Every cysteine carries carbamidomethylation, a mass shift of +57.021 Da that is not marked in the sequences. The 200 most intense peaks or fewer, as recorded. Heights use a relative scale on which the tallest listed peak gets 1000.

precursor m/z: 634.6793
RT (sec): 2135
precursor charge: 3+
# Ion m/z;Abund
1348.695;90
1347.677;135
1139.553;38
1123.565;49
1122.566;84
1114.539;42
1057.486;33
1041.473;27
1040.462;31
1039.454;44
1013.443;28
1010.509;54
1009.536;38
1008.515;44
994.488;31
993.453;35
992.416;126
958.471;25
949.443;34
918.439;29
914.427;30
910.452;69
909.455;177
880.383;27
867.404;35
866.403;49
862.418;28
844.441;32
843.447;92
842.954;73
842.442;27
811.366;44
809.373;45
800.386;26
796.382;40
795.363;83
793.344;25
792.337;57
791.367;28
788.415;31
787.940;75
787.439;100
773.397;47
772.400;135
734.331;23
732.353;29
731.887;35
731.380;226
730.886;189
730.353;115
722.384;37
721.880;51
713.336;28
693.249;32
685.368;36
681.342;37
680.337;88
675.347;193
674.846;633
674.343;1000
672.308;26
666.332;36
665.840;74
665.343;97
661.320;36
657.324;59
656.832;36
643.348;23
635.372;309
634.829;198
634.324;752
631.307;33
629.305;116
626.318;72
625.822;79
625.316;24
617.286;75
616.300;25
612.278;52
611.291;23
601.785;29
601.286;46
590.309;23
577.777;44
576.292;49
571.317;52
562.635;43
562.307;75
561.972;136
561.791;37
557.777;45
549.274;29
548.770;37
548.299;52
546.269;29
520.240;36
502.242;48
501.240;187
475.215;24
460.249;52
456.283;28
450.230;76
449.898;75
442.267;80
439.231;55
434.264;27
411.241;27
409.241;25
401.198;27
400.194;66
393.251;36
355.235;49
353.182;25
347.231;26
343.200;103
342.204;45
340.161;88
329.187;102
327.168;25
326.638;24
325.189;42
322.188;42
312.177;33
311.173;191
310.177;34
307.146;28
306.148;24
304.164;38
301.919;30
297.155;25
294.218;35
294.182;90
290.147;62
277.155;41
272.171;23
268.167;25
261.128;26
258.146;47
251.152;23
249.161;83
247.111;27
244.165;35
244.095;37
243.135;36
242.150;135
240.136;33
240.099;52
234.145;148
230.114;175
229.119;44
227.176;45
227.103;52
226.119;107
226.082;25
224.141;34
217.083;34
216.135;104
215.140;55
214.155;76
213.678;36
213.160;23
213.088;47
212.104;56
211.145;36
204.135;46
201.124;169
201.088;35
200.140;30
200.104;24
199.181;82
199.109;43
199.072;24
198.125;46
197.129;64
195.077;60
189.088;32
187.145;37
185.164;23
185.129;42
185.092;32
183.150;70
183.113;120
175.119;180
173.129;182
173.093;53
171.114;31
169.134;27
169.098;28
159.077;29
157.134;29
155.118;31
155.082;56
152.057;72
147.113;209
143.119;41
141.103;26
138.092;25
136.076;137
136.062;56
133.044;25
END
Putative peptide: VTQLLPQNVHSHNSISK
Reliability: 99%
Monoisotopic mass: 1901.0119 Da | Error: +2.2 ppm | Matched intensity: 44% | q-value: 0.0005 | Source protein: Transcription termination factor 2 (TTF2, Q9UNY4) | Residues: 258-274 | Taxon: Homo sapiens | Observed mass: 1901.016 Da | Order not fixed by the main ion series: V1-T2
Fragment assignments: 147.113: y1+ | 234.145: y2+ | 347.231: y3+ | 434.264: y4+ | 548.299: y5+ | 685.368: y6+ | 772.400: y7+ | 909.455: y8+ | 1008.515: y9+ | 1122.566: y10+ | 561.791: y10++ | 625.822: y11++ | 1347.677: y12+ | 674.343: y12++ | 730.886: y13++ | 787.439: y14++ | 201.124: b2+ | 329.187: b3+ | 442.267: b4+ | 216.135: y2-H2O+ | 665.343: y12-H2O++ | 721.880: y13-H2O++ | 842.442: y15-H2O++ | 842.954: y15-NH3++ | 183.113: b2-H2O+ | 311.173: b3-H2O+ | 173.129: a2+ | 183.150: int(LP-CO) | 198.125: int(PQ-CO) | 199.181: int(LL-CO) | 211.145: int(LP) | 212.104: int(TQ-H2O) | 214.155: int(QL-CO) | 226.119: int(PQ) | 227.176: int(LL) | 230.114: int(TQ) | 242.150: int(QL) | 325.189: int(TQL-H2O) | 340.161: int(PQN) | 343.200: int(TQL) | 355.235: int(QLL) | 439.231: int(PQNV) | 456.283: int(TQLL) | 576.292: int(PQNVH) | 312.177: b3-H2O+ M+1 | 626.318: y11++ M+1 | 665.840: y12-H2O++ M+1 | 674.846: y12++ M+1 | 675.347: y12++ M+2 | 722.384: y13-H2O++ M+1 | 773.397: y7+ M+1 | 787.940: y14++ M+1 | 910.452: y8+ M+1 | 1123.565: y10+ M+1

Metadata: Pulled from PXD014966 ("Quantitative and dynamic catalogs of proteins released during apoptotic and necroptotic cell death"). Source organism: Homo sapiens. Recorded for this sample: treatment: vehicle (DMSO); time: 7 h; method: label-free. Cleaved with trypsin. The peptide ions were fragmented by HCD.